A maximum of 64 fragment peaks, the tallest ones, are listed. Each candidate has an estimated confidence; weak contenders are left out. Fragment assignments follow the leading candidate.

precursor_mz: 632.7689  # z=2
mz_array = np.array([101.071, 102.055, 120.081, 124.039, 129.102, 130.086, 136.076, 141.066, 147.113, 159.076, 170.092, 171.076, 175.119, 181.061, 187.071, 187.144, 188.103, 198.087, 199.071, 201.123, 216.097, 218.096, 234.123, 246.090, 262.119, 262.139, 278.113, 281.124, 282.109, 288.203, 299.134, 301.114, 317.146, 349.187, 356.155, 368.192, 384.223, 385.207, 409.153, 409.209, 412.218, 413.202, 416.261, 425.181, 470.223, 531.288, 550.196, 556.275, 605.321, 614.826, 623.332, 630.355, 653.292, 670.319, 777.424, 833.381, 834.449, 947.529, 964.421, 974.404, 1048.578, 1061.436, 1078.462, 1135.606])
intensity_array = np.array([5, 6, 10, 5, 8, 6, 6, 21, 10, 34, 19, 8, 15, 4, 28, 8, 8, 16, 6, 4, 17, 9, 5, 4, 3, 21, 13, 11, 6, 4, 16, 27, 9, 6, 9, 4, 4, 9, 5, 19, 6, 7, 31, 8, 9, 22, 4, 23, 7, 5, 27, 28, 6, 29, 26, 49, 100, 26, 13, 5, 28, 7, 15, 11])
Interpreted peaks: 147.113 y1 | 262.139 y2 | 409.209 y3 | 556.275 y4 | 670.319 y5 | 833.381 y6 | 964.421 y7 | 1078.462 y8 | 187.071 b2 | 301.114 b3 | 129.102 y1-H2O | 130.086 y1-NH3 | 653.292 y5-NH3 | 1061.436 y8-NH3 | 159.076 a2 | 409.153 internal NMY | 425.181 internal YNF | 102.055 immonium E | 120.081 immonium F | 136.076 immonium Y
Call: GENMYNFFDK, probability 0.99
Elemental formula: C57H77N13O18S | Calculated mass: 1263.5230 Da | Precursor error: +0.2 ppm | Share of listed intensity explained: 36% | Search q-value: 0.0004 | Stretches of unproven order: G1-E2
Likely interfering peptide: QSTLGFVDQLR (2+), giving 175.119 y1 | 216.097 b2 | 288.203 y2 | 317.146 b3 | 416.261 y3 | 531.288 y4 | 630.355 y5 | 777.424 y6 | 834.449 y7 | 947.529 y8 | 1048.578 y9 | 1135.606 y10

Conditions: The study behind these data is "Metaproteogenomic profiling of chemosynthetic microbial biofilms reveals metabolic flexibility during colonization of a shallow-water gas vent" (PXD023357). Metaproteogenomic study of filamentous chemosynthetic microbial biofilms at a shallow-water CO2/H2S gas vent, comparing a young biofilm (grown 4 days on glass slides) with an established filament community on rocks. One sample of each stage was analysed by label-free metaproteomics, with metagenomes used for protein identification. Sample conditions: organism: microbial mat metagenome (Epsilon- and Gammaproteobacteria); material: filamentous microbial biofilm; setting: shallow-water marine gas vent, about 3 m depth; extract: total protein, Laemmli buffer and urea, in-gel trypsin digest; method: label-free nanoLC-MS/MS, C18, Q Exactive HF, data-dependent acquisition. The proteins were cleaved with trypsin.